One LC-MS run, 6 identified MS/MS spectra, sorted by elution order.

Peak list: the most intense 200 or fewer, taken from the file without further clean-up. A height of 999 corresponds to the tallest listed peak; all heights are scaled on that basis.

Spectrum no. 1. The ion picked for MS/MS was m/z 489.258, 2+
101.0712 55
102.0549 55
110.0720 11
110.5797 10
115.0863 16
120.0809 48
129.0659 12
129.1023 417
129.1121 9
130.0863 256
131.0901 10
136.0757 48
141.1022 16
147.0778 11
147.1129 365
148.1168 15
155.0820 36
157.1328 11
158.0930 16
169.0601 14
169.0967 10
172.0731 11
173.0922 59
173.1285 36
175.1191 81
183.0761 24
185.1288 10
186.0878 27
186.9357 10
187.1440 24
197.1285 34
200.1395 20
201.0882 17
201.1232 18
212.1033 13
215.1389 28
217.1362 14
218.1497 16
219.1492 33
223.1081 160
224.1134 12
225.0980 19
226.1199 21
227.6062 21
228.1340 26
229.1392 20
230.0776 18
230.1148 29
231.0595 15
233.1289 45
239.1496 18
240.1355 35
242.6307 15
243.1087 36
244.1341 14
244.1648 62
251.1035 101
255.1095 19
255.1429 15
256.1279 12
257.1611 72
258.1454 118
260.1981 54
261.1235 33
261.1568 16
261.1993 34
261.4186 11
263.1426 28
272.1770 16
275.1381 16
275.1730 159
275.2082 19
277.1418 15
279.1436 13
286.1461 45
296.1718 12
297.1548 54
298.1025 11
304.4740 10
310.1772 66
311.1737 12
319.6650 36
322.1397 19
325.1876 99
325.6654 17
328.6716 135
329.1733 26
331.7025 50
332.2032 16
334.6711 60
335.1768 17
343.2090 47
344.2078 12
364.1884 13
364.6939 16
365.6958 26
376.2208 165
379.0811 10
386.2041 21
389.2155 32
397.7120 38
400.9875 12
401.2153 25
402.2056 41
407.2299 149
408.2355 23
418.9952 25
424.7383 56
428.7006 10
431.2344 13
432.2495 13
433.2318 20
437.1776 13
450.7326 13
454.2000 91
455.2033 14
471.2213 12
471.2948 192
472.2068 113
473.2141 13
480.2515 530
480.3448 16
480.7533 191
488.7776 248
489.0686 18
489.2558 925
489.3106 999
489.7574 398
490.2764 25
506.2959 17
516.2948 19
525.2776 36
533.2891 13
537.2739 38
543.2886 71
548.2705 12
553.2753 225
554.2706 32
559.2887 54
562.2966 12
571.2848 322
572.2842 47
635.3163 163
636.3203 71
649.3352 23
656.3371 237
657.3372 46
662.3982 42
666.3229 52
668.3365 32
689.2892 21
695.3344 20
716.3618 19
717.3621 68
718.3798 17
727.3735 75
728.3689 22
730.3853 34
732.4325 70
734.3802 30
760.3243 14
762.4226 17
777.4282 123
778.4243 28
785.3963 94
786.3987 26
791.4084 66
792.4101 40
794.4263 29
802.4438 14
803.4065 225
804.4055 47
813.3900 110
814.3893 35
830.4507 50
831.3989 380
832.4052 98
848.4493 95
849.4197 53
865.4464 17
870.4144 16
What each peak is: 147.1129: y1; 310.1772: y2; 407.2299: y3; 506.2959: y4; 662.3982: y5; 331.7025: y5^2; 777.4282: y6; 389.2155: y6^2; 424.7383: y7^2; 201.0882: b2; 571.2848: b5; 286.1461: b5^2; 668.3365: b6; 334.6711: b6^2; 831.3989: b7; 129.1023: y1-H2O; 130.0863: y1-NH3; 830.4507: y7-H2O; 183.0761: b2-H2O; 298.1025: b3-H2O; 454.2000: b4-H2O; 227.6062: b4-H2O^2; 553.2753: b5-H2O; 277.1418: b5-H2O^2; 325.6654: b6-H2O^2; 813.3900: b7-H2O; 102.0549: a1; 173.0922: a2; 543.2886: a5; 803.4065: a7; 480.2515: parent-H2O^2; 489.2558: parent^2; 197.1285: internal VP; 233.1289: internal PY-CO; 261.1235: internal PY; 516.2948: internal RVPY; 129.1121: imm. R; 136.0757: imm. Y; 131.0901: y1-NH3 isotope; 148.1168: y1 isotope; 332.2032: y5^2 isotope; 408.2355: y3 isotope; 455.2033: b4-H2O isotope; 480.7533: parent-H2O^2 isotope; 489.7574: parent^2 isotope; 572.2842: b5 isotope; 804.4055: a7 isotope; 814.3893: b7-H2O isotope; 832.4052: b7 isotope
Assignment: EADRVPYK
Match confidence: firm
Mods: none
Formula: C43H68N12O14
Calculated mass: 976.4978 Da
Another precursor seems to contribute: ANGVYEAPR, 2+, precursor 488.75. Ions: 175.1191: y1; 186.0878: b2; 243.1087: b3; 343.2090: y3; 635.3163: y5; 734.3802: y6; 791.4084: y7

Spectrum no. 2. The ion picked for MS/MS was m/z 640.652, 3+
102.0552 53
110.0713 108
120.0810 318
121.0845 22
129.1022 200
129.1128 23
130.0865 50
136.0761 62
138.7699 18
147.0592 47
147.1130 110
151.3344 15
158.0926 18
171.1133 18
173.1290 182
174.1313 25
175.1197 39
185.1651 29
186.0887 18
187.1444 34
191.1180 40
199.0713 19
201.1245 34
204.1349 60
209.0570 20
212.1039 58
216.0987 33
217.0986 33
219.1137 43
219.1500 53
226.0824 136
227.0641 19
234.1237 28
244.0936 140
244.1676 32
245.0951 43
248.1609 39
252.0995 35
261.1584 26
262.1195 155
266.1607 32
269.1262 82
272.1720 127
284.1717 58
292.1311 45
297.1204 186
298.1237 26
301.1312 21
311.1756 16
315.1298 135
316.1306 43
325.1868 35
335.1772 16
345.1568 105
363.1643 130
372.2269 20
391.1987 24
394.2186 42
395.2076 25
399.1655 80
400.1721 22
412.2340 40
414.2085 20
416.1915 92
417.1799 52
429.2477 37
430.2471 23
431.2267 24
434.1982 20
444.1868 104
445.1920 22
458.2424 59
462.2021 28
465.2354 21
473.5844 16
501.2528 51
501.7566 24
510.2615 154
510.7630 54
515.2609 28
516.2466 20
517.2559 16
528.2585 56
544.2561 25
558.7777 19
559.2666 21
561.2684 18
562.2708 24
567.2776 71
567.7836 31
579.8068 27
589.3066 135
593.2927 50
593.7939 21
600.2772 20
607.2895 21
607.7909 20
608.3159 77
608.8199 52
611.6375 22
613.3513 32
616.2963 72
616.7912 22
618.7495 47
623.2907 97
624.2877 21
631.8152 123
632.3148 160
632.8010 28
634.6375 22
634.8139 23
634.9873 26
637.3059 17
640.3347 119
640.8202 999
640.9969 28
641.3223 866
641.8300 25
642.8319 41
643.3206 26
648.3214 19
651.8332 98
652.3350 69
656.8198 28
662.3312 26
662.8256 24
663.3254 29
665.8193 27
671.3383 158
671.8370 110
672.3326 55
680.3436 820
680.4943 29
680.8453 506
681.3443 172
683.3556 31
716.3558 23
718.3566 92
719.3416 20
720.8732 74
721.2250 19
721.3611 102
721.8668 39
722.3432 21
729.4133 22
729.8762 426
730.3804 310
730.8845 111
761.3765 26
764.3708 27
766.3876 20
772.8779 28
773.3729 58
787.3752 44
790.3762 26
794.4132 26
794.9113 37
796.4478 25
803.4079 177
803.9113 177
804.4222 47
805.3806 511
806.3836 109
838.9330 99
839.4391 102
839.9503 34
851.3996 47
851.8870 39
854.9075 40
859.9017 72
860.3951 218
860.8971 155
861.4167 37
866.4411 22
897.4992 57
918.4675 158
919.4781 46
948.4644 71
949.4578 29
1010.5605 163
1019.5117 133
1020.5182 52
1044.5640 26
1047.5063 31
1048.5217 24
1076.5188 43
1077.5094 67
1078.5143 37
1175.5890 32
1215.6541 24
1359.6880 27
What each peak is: 147.1130: y1; 284.1717: y2; 412.2340: y3; 683.3556: y5; 796.4478: y6; 897.4992: y7; 1044.5640: y8; 579.8068: y9^2; 608.3159: y10^2; 651.8332: y11^2; 1359.6880: y12; 680.3436: y12^2; 729.8762: y13^2; 803.4079: y14^2; 838.9330: y15^2; 244.0936: b2; 315.1298: b3; 462.2021: b4; 561.2684: b5; 129.1022: y1-H2O; 130.0865: y1-NH3; 266.1607: y2-H2O; 394.2186: y3-H2O; 395.2076: y3-NH3; 642.8319: y11-H2O^2; 643.3206: y11-NH3^2; 671.3383: y12-H2O^2; 720.8732: y13-H2O^2; 721.3611: y13-NH3^2; 794.4132: y14-H2O^2; 794.9113: y14-NH3^2; 226.0824: b2-H2O; 227.0641: b2-NH3; 297.1204: b3-H2O; 444.1868: b4-H2O; 600.2772: b6-H2O; 102.0552: a1; 216.0987: a2; 634.6375: parent-H2O^3; 634.9873: parent-NH3^3; 158.0926: internal NA-CO; 186.0887: internal NA; 191.1180: internal AF-CO; 219.1137: internal AF; 234.1237: internal NF-CO; 262.1195: internal NF; 345.1568: internal NFT-H2O; 363.1643: internal NFT; 391.1987: internal FVGS; 110.0713: imm. H; 120.0810: imm. F; 129.1128: imm. R; 121.0845: imm. F isotope; 245.0951: b2 isotope; 298.1237: b3-H2O isotope; 316.1306: b3 isotope; 445.1920: b4-H2O isotope; 608.8199: y10^2 isotope; 652.3350: y11^2 isotope; 671.8370: y12-H2O^2 isotope; 672.3326: y12-H2O^2 2nd isotope; 680.8453: y12^2 isotope; 681.3443: y12^2 2nd isotope; 721.8668: y13-NH3^2 isotope; 730.3804: y13^2 isotope; 730.8845: y13^2 2nd isotope; 803.9113: y14^2 isotope; 839.4391: y15^2 isotope
Assignment: ENAFVGSGNFTIRDQHK
Match confidence: firm
Mods: none
Formula: C83H126N26O27
Calculated mass: 1918.9286 Da

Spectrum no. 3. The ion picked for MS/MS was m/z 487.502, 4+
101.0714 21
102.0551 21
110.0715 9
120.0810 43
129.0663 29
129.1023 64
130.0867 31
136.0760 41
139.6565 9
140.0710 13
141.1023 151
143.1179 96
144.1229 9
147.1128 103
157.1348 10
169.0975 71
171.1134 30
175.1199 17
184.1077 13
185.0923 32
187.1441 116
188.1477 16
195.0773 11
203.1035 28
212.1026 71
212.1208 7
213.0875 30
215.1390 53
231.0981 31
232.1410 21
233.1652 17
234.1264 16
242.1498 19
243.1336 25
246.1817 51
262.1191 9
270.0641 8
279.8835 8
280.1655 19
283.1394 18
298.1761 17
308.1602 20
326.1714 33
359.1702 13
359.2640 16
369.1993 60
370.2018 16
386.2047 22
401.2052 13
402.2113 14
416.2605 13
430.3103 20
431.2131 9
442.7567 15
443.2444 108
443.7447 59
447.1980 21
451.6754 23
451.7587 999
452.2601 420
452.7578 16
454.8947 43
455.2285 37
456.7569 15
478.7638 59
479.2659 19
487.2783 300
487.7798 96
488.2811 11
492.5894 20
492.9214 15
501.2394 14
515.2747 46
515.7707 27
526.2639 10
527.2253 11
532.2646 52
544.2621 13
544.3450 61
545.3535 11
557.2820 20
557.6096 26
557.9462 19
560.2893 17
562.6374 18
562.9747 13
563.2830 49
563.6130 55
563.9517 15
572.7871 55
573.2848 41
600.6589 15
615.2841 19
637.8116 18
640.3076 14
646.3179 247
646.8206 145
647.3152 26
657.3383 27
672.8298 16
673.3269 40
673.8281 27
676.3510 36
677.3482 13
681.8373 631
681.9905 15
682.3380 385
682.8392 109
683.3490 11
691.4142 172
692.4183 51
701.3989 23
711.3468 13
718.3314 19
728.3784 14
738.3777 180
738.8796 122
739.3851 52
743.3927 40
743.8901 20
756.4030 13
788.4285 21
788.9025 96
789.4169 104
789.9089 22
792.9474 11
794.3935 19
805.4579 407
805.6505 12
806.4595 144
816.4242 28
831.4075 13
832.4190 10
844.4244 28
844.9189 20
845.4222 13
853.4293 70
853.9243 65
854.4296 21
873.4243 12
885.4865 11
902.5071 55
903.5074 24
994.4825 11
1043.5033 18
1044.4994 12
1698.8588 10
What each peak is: 175.1199: y1; 232.1410: y2; 369.1993: y3; 532.2646: y4; 816.4242: y7; 873.4243: y8; 515.2747: y9^2; 572.7871: y10^2; 646.3179: y11^2; 431.2131: y11^3; 681.8373: y12^2; 454.8947: y12^3; 738.3777: y13^2; 492.5894: y13^3; 788.9025: y14^2; 526.2639: y14^3; 853.4293: y15^2; 129.0663: b2; 242.1498: b3; 637.8116: y11-NH3^2; 672.8298: y12-H2O^2; 673.3269: y12-NH3^2; 844.4244: y15-H2O^2; 557.2820: b11-H2O^2; 101.0714: a2; 401.2052: internal GIET; 102.0551: imm. E; 110.0715: imm. H; 120.0810: imm. F; 136.0760: imm. Y; 370.2018: y3 isotope; 455.2285: y12^3 isotope; 492.9214: y13^3 isotope; 573.2848: y10^2 isotope; 646.8206: y11^2 isotope; 673.8281: y12-NH3^2 isotope; 682.3380: y12^2 isotope; 682.8392: y12^2 2nd isotope; 738.8796: y13^2 isotope; 739.3851: y13^2 2nd isotope; 844.9189: y15-H2O^2 isotope; 845.4222: y15-H2O^2 2nd isotope; 853.9243: y15^2 isotope; 854.4296: y15^2 2nd isotope
Assignment: AGIETIAFDRGGNLYHGR
Match confidence: firm
Mods: none
Formula: C85H131N27O26
Calculated mass: 1945.9759 Da

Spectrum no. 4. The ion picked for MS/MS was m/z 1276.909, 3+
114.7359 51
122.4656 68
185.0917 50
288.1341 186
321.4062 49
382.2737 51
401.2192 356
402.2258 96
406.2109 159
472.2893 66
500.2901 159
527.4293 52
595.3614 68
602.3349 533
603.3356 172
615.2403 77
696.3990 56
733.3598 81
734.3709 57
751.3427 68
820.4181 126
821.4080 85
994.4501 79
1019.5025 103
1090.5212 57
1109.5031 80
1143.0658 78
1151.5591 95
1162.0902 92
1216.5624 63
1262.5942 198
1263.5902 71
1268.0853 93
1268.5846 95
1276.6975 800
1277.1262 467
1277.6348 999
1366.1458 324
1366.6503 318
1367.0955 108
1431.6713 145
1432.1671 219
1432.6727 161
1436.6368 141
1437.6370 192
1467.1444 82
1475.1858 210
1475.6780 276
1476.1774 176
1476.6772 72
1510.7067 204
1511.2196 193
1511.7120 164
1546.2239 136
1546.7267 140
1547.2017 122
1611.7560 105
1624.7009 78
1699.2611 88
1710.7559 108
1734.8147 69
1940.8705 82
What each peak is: 751.3427: y6; 1366.1458: y24^2; 1431.6713: y25^2; 1475.1858: y26^2; 1510.7067: y27^2; 1546.2239: y28^2; 1611.7560: y29^2; 185.0917: b2-H2O; 1366.6503: y24^2 isotope; 1432.1671: y25^2 isotope; 1432.6727: y25^2 2nd isotope; 1475.6780: y26^2 isotope; 1476.1774: y26^2 2nd isotope; 1476.6772: y26^2 3rd isotope; 1511.2196: y27^2 isotope; 1511.7120: y27^2 2nd isotope; 1546.7267: y28^2 isotope
Assignment: TTTEC[+71.0371]MAASMGGANTIYNLAYDAIYHKDNEFGER
Match confidence: good

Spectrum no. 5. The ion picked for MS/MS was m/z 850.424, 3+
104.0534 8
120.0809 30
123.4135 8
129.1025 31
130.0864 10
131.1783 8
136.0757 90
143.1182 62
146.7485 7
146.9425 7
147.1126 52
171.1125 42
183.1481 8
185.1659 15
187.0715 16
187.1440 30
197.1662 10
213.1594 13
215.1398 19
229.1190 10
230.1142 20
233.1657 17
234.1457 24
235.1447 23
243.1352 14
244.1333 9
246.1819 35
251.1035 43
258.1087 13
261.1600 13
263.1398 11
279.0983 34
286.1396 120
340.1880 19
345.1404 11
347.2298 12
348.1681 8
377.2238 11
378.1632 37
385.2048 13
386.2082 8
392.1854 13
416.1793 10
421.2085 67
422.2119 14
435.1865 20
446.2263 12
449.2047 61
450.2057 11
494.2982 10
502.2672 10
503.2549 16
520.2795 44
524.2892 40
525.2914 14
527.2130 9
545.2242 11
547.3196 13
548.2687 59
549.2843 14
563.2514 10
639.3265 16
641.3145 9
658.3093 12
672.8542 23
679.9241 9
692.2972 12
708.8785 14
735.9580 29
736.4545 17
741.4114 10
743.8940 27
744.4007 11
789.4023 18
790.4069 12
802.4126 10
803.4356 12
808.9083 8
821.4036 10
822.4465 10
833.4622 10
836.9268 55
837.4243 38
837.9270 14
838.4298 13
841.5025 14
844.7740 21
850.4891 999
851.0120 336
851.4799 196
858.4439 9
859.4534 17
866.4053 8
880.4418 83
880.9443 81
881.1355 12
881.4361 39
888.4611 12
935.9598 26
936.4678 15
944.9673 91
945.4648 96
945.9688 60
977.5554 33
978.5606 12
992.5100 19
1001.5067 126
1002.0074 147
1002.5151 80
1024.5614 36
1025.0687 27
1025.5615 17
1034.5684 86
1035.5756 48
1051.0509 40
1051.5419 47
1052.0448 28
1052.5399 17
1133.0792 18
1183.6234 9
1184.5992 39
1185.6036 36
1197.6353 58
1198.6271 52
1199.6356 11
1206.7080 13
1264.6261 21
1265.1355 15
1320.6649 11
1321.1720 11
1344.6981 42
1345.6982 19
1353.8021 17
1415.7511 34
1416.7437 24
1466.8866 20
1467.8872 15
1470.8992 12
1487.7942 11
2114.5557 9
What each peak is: 147.1126: y1; 246.1819: y2; 377.2238: y3; 524.2892: y4; 639.3265: y5; 977.5554: y8; 1034.5684: y9; 1197.6353: y10; 1344.6981: y11; 672.8542: y11^2; 1415.7511: y12; 743.8940: y13^2; 836.9268: y15^2; 880.4418: y16^2; 944.9673: y17^2; 1001.5067: y18^2; 1051.0509: y19^2; 171.1125: b2; 286.1396: b3; 449.2047: b4; 548.2687: b5; 129.1025: y1-H2O; 130.0864: y1-NH3; 935.9598: y17-H2O^2; 992.5100: y18-H2O^2; 143.1182: a2; 421.2085: a4; 520.2795: a5; 185.1659: internal VI-CO; 187.0715: internal GE; 213.1594: internal VI; 215.1398: internal IE-CO; 229.1190: internal LD; 235.1447: internal YV-CO; 243.1352: internal IE; 251.1035: internal DY-CO; 258.1087: internal GEA; 263.1398: internal YV; 279.0983: internal DY; 345.1404: internal SGEA; 392.1854: internal LDY; 104.0534: imm. M; 120.0809: imm. F; 136.0757: imm. Y; 422.2119: a4 isotope; 450.2057: b4 isotope; 525.2914: y4 isotope; 744.4007: y13^2 isotope; 837.4243: y15^2 isotope; 837.9270: y15^2 2nd isotope; 838.4298: y15^2 3rd isotope; 880.9443: y16^2 isotope; 936.4678: y17-H2O^2 isotope; 945.4648: y17^2 isotope; 945.9688: y17^2 2nd isotope; 978.5606: y8 isotope; 1002.0074: y18^2 isotope; 1002.5151: y18^2 2nd isotope; 1035.5756: y9 isotope; 1345.6982: y11 isotope; 1416.7437: y12 isotope
Assignment: GLDYVIESGEAAFYGPKLDFMVK
Match confidence: good
Mods: none
Formula: C119H177N25O35S
Calculated mass: 2548.2560 Da
Another precursor seems to contribute: TQPLAVRDVLLFLSK, 2+, precursor 850.51. Ions: 230.1142: b2; 234.1457: y2; 347.2298: y3; 494.2982: y4; 1466.8866: b13; 1470.8992: y13

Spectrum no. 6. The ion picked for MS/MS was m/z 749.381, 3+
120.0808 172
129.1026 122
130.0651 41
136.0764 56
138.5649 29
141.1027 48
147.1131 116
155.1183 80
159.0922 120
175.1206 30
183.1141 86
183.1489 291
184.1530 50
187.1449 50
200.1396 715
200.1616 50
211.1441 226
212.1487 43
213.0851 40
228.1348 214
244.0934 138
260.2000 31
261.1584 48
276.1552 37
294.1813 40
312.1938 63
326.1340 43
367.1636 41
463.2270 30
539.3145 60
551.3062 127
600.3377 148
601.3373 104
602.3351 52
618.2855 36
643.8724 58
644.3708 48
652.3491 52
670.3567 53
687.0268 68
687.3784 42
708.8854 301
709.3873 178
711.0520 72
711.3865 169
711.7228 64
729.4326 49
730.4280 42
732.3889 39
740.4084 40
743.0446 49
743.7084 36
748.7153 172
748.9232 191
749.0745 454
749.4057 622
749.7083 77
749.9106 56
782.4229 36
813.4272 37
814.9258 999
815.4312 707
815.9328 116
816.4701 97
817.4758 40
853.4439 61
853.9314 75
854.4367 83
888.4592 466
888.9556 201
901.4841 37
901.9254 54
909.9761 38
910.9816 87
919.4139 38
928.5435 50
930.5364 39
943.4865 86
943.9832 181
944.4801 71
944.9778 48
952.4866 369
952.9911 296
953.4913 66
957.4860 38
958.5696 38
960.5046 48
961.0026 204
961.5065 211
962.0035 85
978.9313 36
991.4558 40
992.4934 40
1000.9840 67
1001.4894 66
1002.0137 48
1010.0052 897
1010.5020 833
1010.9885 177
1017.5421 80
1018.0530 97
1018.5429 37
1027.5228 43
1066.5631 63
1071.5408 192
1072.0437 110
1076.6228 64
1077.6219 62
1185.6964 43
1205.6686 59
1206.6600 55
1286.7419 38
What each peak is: 175.1206: y1; 551.3062: y4; 276.1552: y4^2; 1027.5228: y8; 652.3491: y10^2; 708.8854: y11^2; 814.9258: y13^2; 888.4592: y14^2; 952.4866: y15^2; 1010.0052: y16^2; 1066.5631: y17^2; 228.1348: b2; 618.2855: b5; 943.4865: y15-H2O^2; 943.9832: y15-NH3^2; 1000.9840: y16-H2O^2; 326.1340: b3-NH3; 200.1396: a2; 743.7084: parent-NH3^3; 213.0851: internal PD; 244.0934: internal DQ; 261.1584: internal IF; 120.0808: imm. F; 136.0764: imm. Y; 709.3873: y11^2 isotope; 815.4312: y13^2 isotope; 815.9328: y13^2 2nd isotope; 888.9556: y14^2 isotope; 944.4801: y15-NH3^2 isotope; 944.9778: y15-NH3^2 2nd isotope; 952.9911: y15^2 isotope; 953.4913: y15^2 2nd isotope; 1001.4894: y16-H2O^2 isotope; 1010.5020: y16^2 isotope
Assignment: NIDQFPDIYITIFDRYGR
Match confidence: firm
Mods: none
Formula: C104H152N26O30
Calculated mass: 2245.1168 Da

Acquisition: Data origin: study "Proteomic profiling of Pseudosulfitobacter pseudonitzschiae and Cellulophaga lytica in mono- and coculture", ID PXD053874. Species in the dataset: Cellulophaga lytica and Pseudosulfitobacter pseudonitzschiae. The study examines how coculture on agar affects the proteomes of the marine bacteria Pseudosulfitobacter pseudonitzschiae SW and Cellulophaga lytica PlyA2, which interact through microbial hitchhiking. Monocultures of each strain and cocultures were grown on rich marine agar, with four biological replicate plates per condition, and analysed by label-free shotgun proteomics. Sample conditions: material: cells from agar colonies; medium: RMAR agar (1.2% agar). Enzyme: trypsin. Mass spectrometer: Orbitrap Exploris 480. Fragmentation method: HCD.